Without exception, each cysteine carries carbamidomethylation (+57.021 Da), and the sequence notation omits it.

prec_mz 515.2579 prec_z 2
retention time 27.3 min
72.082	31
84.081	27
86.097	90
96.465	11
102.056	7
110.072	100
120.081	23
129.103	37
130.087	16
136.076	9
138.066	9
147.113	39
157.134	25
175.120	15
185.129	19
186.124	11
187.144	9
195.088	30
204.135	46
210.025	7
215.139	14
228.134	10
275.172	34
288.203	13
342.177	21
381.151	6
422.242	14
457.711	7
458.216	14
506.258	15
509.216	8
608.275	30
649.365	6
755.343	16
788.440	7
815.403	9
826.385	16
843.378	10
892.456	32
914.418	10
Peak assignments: y1 at 147.113; y2 at 204.135; y3 at 275.172; y4 at 422.242; y6 at 649.365; y9 at 892.456; b2 at 195.088; b4 at 381.151; b5 at 509.216; b6 at 608.275; b7 at 755.343; b8 at 826.385; y1-H2O at 129.103; y1-NH3 at 130.087; y2-H2O at 186.124; precursor-H2O^2 at 506.258; int(QV) at 228.134; imm(V) at 72.082; imm(K-NH3) at 84.081; imm(H) at 110.072; imm(F) at 120.081
Potential peptides:
- HGADQVFAGK (99%)
Mods: none | Error: -2.6 ppm | Matched intensity: 64% | Bond coverage: 8 of 9 | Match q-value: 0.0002 | Organism: Pristionchus pacificus | Measured neutral mass: 1028.501 Da

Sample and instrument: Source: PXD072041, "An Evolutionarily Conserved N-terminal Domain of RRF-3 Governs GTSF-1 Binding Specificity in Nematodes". The study covers Caenorhabditis briggsae and Pristionchus pacificus. Sample details: material: whole animals (gravid adults); genotype: wild type; treatment: IgG control (rabbit IgG); time: adult; extract: immunoprecipitation. Proteolytic enzyme: trypsin. Fragmentation: HCD; instrument: Q Exactive Plus.